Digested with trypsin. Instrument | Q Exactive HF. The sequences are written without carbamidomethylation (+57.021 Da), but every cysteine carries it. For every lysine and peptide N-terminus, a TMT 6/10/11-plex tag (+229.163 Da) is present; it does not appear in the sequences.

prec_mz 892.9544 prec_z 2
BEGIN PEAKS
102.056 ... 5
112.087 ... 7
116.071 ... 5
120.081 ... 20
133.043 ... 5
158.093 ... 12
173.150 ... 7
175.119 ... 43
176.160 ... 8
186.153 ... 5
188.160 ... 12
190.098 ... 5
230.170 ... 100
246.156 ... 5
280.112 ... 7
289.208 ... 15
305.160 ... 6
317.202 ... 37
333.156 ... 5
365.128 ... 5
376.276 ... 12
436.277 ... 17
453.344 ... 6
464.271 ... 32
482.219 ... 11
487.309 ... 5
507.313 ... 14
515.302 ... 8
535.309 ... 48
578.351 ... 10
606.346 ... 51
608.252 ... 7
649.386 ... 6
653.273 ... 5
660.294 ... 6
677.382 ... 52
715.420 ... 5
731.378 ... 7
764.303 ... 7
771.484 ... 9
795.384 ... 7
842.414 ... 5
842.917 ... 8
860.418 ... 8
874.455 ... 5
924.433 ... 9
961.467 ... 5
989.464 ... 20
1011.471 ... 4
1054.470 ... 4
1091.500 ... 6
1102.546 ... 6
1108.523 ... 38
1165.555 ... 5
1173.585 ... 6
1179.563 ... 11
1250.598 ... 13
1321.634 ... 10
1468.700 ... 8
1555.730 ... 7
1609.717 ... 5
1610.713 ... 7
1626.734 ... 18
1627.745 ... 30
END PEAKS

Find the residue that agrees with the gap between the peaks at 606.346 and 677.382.
gap=71.036; residue=alanine (A); residue mass=71.037

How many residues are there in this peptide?
15 amino acid residues.

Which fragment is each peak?
175.119 → y1 +R
246.156 → y2 +A
924.433 → y8
1011.471 → y9 +S
1179.563 → y11 +AP
1250.598 → y12 +A
1321.634 → y13 +A
1468.700 → y14 +F
317.202 → b1 +S
464.271 → b2 +F
535.309 → b3 +A
606.346 → b4 +A
677.382 → b5 +A
1108.523 → b9
1165.555 → b10 +G
158.093 → y1-NH3
1091.500 → y10-NH3
289.208 → a1
436.277 → a2
507.313 → a3
578.351 → a4
649.386 → a5
333.156 → GFQ internal
365.128 → CGF internal
112.087 → imm(R-NH3)
120.081 → imm(F)
133.043 → imm(C(cam))
230.170 → whole tag

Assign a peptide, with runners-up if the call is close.
SFAAAPSSCGFQVAR (99%)

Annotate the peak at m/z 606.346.
The ion observed at m/z 606.346 is b4. It represents the first 4 residues (SFAA), charge 1+.

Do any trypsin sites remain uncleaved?
Missed sites: 0.